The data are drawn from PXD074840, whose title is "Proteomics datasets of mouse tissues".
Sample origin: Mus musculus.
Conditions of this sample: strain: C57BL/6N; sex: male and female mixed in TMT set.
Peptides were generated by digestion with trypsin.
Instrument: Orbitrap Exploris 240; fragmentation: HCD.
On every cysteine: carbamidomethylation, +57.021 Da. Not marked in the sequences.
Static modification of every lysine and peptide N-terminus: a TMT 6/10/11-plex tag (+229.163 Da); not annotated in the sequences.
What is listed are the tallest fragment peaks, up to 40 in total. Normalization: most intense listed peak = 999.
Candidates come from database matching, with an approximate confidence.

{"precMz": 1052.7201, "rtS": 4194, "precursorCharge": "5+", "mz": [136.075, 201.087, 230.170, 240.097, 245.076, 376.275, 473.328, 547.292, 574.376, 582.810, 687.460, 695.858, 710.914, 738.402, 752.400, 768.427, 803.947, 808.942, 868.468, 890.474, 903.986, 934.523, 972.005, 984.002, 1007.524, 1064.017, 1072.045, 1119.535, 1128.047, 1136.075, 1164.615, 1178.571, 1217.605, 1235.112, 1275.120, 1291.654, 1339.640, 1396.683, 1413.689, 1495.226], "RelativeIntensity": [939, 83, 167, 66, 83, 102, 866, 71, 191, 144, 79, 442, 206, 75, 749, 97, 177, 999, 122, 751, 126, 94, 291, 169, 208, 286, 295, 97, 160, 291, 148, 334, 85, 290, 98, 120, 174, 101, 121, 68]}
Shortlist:
- RHPYFYAPELLYYAEQYN[Deamidated]EILTQCCAEADKESCLTPK	0.98
Mods: deamidation on N18
Formula: C228[13C]12H359N52[15N]3O71S3
Theoretical neutral mass: 5258.5648 Da
Error: -0.1 ppm
Cleavages seen: 28 of 36
From protein: Albumin (Alb, P07724)
Protein's organism: Mus musculus
Peak identities:
| m/z | ion |
|---|---|
| 136.075 | imm Y |
| 201.087 | internal-AE |
| 230.170 | whole tag |
| 245.076 | internal-N[Deamidated]E |
| 376.275 | y1 |
| 473.328 | y2 |
| 547.292 | b6++ |
| 574.376 | y3 |
| 582.810 | b7++ |
| 687.460 | y4 |
| 695.858 | b9++ |
| 710.914 | y8++ |
| 752.400 | b10++ |
| 768.427 | y9++ |
| 803.947 | y10++ |
| 808.942 | b11++ |
| 868.468 | y11++ |
| 890.474 | b12++ |
| 903.986 | y12++ |
| 934.523 | y6 |
| 972.005 | b13++ |
| 984.002 | y13++ |
| 1007.524 | b14++ |
| 1064.017 | y14++ |
| 1072.045 | b15++ |
| 1119.535 | y15-NH3++ |
| 1128.047 | y15++ |
| 1136.075 | b16++ |
| 1164.615 | b7 |
| 1178.571 | y16++ |
| 1217.605 | b17++ |
| 1235.112 | y17++ |
| 1275.120 | b18++ |
| 1291.654 | y18++ |
| 1339.640 | b19++ |
| 1413.689 | y20++ |
| 1495.226 | y21++ |